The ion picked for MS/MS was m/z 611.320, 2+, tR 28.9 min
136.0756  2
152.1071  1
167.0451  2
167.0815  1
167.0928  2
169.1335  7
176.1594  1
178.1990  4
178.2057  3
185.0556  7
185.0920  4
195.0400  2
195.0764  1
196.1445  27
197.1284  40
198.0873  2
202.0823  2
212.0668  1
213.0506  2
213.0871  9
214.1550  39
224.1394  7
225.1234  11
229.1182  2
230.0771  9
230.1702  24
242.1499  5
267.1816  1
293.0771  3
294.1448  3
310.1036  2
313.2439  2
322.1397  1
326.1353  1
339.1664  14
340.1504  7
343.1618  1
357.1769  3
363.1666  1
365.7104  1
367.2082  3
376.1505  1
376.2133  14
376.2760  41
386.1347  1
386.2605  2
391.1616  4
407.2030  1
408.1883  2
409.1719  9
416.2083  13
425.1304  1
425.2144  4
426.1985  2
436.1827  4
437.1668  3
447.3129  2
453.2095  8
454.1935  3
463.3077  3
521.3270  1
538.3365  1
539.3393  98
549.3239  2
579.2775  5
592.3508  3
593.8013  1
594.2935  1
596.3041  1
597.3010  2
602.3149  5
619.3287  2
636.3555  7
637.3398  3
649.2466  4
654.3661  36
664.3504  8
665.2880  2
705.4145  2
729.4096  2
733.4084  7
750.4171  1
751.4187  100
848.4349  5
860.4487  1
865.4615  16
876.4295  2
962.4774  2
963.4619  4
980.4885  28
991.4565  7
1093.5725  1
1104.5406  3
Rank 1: QIDNPDYK[+229.1629] 99%
Bond coverage: 7 of 7 | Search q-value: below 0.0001 | From protein: Calreticulin (Calr, P14211) | Residues: 279-286 | Residues the ladder does not order: none
Assigned peaks: 376.2760 -> y1+; 539.3393 -> y2+; 654.3661 -> y3+; 751.4187 -> y4+; 376.2133 -> y4++; 865.4615 -> y5+; 980.4885 -> y6+; 1093.5725 -> y7+; 242.1499 -> b2+; 357.1769 -> b3+; 521.3270 -> y2-H2O+; 636.3555 -> y3-H2O+; 637.3398 -> y3-NH3+; 733.4084 -> y4-H2O+; 367.2082 -> y4-H2O++; 848.4349 -> y5-NH3+; 962.4774 -> y6-H2O+; 963.4619 -> y6-NH3+; 224.1394 -> b2-H2O+; 225.1234 -> b2-NH3+; 339.1664 -> b3-H2O+; 340.1504 -> b3-NH3+; 453.2095 -> b4-H2O+; 454.1935 -> b4-NH3+; 665.2880 -> b6-H2O+; 214.1550 -> a2+; 602.3149 -> precursor-H2O++; 185.0920 -> PD-CO internal; 202.0823 -> DN-CO internal; 213.0871 -> PD internal; 229.1182 -> ID internal; 230.0771 -> DN internal; 343.1618 -> IDN internal; 376.1505 -> PDY internal; 136.0756 -> immonium Y; 230.1702 -> cleaved tag

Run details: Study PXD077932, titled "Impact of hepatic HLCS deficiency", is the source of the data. Species sampled: Mus musculus. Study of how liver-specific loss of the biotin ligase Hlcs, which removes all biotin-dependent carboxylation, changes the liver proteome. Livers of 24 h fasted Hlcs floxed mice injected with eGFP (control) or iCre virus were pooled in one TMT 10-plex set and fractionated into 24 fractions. Conditions of this sample: run type: fraction series; material: liver; genotype: Hlcs floxed; time: 24 h fasted; tmt mix: eGFP-injected control and iCre-injected Hlcs liver knockout; fraction: 14. Peptides were produced with trypsin as the protease. Instrument: Orbitrap Fusion Lumos, HCD.